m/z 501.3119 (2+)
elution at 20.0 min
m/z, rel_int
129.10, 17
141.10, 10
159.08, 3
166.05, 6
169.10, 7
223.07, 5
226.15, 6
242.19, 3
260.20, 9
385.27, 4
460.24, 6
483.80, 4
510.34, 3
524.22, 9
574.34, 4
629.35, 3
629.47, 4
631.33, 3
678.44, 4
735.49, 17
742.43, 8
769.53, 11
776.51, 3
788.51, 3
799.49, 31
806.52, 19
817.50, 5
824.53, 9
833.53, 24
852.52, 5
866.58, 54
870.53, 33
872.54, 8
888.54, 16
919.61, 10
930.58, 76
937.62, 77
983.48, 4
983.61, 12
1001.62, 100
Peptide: APGM[Oxidation]KKIKL (prob. 99%)
Theoretical neutral mass: 1000.6103 Da
Precursor error: -1.1 ppm
Protein's organism: Homo sapiens
Precursor neutral mass: 1000.609 Da
Peak identities:
260.20: y2
629.47: y5
776.51: y6
833.53: y7
930.58: y8
169.10: b2
629.35: b6
742.43: b7
242.19: y2-H2O
769.53: y7-CH4SO
866.58: y8-CH4SO
806.52: b8-CH4SO
141.10: a2
1001.62: precursor

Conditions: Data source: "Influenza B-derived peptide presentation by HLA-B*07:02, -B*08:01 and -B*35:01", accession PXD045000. Species sampled: Homo sapiens. Conditions of this sample: strain: C1R.B*07:02; material: B-lymphoblastoid cells; genotype: transfected with HLA-B*07:02; treatment: uninfected; extract: HLA class I peptides immunopurified with W6/32 antibody; fraction: pool 4. No protease step here; the peptides were measured undigested. Instrument: Q Exactive.